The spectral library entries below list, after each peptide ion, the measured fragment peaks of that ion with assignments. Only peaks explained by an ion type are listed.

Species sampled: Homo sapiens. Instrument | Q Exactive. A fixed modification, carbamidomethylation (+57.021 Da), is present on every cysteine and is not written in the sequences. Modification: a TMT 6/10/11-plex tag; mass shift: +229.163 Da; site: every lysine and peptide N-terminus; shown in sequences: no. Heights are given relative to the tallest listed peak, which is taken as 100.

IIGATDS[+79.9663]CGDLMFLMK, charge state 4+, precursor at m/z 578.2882
<peaks>
mass=104.053, height=23 immonium M
mass=120.081, height=100 immonium F
mass=133.043, height=3 immonium C(cam)
mass=230.170, height=25 intact tag
mass=315.260, height=6 a1
mass=333.086, height=3 int CGD
mass=343.254, height=18 b1
mass=376.276, height=60 y1
mass=456.339, height=17 b2
mass=507.317, height=54 y2
mass=513.361, height=13 b3
mass=556.402, height=2 a4
mass=584.399, height=19 b4
mass=620.401, height=15 y3
mass=685.446, height=9 b5
mass=767.471, height=5 y4
mass=800.475, height=2 b6
</peaks>
Probability correct: 0.98